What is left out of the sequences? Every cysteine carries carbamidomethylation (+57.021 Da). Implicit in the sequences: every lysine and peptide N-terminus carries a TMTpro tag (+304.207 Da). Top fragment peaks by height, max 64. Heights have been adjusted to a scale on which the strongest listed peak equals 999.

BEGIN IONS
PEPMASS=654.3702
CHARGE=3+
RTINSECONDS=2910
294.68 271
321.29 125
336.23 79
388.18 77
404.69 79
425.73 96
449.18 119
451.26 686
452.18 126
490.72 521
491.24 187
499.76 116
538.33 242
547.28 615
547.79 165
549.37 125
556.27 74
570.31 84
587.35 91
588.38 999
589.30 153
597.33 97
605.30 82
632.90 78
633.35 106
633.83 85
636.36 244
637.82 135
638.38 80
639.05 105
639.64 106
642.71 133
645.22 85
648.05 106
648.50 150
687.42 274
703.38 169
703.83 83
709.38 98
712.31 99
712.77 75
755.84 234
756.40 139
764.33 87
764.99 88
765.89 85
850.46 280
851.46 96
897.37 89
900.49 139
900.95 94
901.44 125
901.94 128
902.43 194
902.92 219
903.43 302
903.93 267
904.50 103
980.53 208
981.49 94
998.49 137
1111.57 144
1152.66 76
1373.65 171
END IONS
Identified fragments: y1 +K = 451.26, y2 +H = 588.38, y2(2+) = 294.68, y3 +V = 687.42, y4 +Y = 850.46, y4(2+) = 425.73, y10(2+) = 764.33, b2 +EY = 597.33, b5 +TQA = 897.37, b5(2+) = 449.18, b6 +T = 998.49, b6(2+) = 499.76, b7 +I = 1111.57, b7(2+) = 556.27, b8(2+) +Y = 637.82, b9 +V = 1373.65, y2-H2O = 570.31, b6-H2O(2+) = 490.72, b7-H2O(2+) = 547.28, precursor-H2O(3+) = 648.50, y1+i = 452.18, y2+i = 589.30, y4+i = 851.46
Possible sequences:
1. EYTQATIYVHK: 99%
Monoisotopic mass: 1960.0915 Da
Intensity explained: 51%
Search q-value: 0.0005
Organism: Homo sapiens
Measured neutral mass: 1960.089 Da
Residues whose order the peaks leave open: T3-A5

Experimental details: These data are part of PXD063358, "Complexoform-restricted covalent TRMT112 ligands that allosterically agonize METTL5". The sample originates from Homo sapiens. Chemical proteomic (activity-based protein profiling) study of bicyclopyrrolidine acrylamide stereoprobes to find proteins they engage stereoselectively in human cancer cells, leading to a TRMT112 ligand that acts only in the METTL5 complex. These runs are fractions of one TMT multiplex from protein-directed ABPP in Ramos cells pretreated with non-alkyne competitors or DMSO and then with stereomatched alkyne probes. The sample: strain: Ramos; material: cells; extract: streptavidin enrichment of probe-labelled proteins (protein-directed ABPP); method: TMT multiplex, MS3, Orbitrap; multiplexed conditions: DMSO or competitors FWG-1A, FWG-1B, FWG-2A, FWG-2B (50 µM, 3 h) followed by alkyne probes FWG-3A, FWG-3B, FWG-4A, FWG-4B (10 µM, 1 h); fraction: 08. Cleaved with trypsin. Ion dissociation was performed by CID. Fragment tolerance: 0.5 m/z.